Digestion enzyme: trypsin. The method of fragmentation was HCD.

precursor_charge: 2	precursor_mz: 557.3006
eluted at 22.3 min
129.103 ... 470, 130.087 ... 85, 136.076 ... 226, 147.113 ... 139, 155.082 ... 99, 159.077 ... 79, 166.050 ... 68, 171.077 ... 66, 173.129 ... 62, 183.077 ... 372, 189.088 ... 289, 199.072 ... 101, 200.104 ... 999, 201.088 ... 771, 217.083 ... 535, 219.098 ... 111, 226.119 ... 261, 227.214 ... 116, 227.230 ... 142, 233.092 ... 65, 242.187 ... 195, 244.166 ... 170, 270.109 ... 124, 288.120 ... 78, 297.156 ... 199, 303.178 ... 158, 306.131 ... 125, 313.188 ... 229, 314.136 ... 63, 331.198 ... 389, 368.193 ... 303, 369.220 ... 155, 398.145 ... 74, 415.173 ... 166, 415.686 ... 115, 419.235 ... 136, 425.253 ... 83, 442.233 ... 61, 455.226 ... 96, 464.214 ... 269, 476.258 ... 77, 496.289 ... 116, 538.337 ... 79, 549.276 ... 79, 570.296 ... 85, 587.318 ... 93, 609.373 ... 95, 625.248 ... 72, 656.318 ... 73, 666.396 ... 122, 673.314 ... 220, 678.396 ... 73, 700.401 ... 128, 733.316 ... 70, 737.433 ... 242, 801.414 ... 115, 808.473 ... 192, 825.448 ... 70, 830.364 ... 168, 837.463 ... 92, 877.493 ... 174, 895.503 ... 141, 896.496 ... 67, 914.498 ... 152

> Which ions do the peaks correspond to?
200.104 b2, 201.088 y2-H2O, 183.077 b2-NH3, 368.193 int. PQAA, 737.433 b7, 313.188 b3, 673.314 y7, 297.156 int. PQA, 808.473 b8, 877.493 b9-H2O, 369.220 b7++, 914.498 y9, 895.503 b9, 306.131 y3, 666.396 b6, 801.414 y8, 219.098 y2, 455.226 int. PQAAS, 425.253 int. KPQA, 538.337 b5, 288.120 y3-H2O

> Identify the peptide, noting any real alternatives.
* AQLKPQAASEA, probability 0.99

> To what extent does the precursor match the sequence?
The expected m/z is 557.2986, making the error +3.6 ppm.

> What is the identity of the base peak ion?
The signal at m/z 200.104 is annotated b2: the first 2 residues (AQ), charge 1+.

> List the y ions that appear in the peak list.
y2, y3, y7, y8 and y9.

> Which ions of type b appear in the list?
b2, b3, b5, b6, b7, b8 and b9.